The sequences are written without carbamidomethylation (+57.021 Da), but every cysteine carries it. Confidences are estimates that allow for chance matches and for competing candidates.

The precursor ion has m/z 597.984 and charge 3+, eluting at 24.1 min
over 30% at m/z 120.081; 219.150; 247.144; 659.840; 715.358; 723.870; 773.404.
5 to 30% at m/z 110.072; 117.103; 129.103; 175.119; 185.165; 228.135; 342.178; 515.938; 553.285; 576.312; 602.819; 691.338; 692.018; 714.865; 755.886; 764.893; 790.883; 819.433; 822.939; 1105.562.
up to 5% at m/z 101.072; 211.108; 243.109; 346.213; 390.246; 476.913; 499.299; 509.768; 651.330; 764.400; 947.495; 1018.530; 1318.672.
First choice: FVVQNVSAQKDGEKSR [99%]
Modified residues: none | Share of listed intensity explained: 89% | Protein: Heat shock protein 105 kDa (HSPH1, Q92598) | Protein positions: 462-477 | Organism: Homo sapiens | Order not fixed by the main ion series: G12-E13, K14-S15
Ions assigned:
101.07 → immonium Q
120.08 → immonium F
175.12 → y1
219.15 → a2
228.14 → internal VQ
243.11 → internal QN
247.14 → b2
342.18 → internal VQN
346.21 → b3
390.25 → y3
509.77 → y9^2
515.94 → y14^3
553.29 → y10^2
576.31 → y5
602.82 → y11^2
651.33 → y12-17^2
659.84 → y12^2
691.34 → y6
714.87 → y13-18^2
715.36 → y13-17^2
723.87 → y13^2
764.40 → y14-18^2
764.89 → y14-17^2
773.40 → y14^2
819.43 → y7
822.94 → y15^2
947.50 → y8
1018.53 → y9
1105.56 → y10
1318.67 → y12

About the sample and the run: Organism(s): Homo sapiens. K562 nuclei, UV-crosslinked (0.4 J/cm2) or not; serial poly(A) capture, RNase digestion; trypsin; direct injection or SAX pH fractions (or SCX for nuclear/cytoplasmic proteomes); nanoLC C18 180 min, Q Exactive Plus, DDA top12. Proteins were digested with trypsin. Fragmentation: HCD.